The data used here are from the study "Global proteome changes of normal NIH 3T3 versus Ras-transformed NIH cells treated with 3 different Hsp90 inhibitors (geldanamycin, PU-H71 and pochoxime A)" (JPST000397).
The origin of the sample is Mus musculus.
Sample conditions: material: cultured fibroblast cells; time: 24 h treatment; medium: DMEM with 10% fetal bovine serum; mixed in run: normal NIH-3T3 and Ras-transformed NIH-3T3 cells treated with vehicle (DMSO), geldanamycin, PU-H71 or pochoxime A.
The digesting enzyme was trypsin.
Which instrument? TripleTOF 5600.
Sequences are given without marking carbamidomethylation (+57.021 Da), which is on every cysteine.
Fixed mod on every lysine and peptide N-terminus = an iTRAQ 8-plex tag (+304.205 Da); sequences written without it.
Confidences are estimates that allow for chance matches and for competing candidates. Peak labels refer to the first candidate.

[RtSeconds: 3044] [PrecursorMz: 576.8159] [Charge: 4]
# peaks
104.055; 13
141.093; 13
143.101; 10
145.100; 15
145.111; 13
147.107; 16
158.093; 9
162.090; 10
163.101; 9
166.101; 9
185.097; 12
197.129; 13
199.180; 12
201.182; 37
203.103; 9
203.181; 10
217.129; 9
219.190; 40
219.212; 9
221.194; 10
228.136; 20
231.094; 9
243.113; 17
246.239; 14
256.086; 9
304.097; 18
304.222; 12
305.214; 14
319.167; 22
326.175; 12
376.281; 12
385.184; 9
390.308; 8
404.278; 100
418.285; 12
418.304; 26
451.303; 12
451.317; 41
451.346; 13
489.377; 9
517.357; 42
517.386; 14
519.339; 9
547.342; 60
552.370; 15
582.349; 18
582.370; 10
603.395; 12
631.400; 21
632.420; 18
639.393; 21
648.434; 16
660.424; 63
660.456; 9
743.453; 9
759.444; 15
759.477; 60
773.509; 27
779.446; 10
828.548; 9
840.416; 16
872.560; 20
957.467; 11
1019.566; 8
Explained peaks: immonium M at 104.055 | MDG internal at 304.097 | intact tag at 305.214 | a1 at 376.281 | b1 at 404.278 | y1 at 451.317 | a2 at 489.377 | b2 at 517.357 | y2 at 552.370 | b3 at 631.400 | y3 at 639.393 | b4 at 759.477 | b5 at 872.560
Possible sequences:
#1 VINQILTEMDGM[+15.9949]STK - 60%
#2 VINQILTEM[+15.9949]DGMSTK - 35%
Localization is not certain.
Protein match: Transitional endoplasmic reticulum ATPase (Vcp, Q01853)
Protein positions: 600-614
Observed mass: 2303.234 Da
Likely also present: LELIMDEMK [z=3] - b3 at 660.424 | b4 at 773.509 | y5 at 957.467 | b6 at 1019.566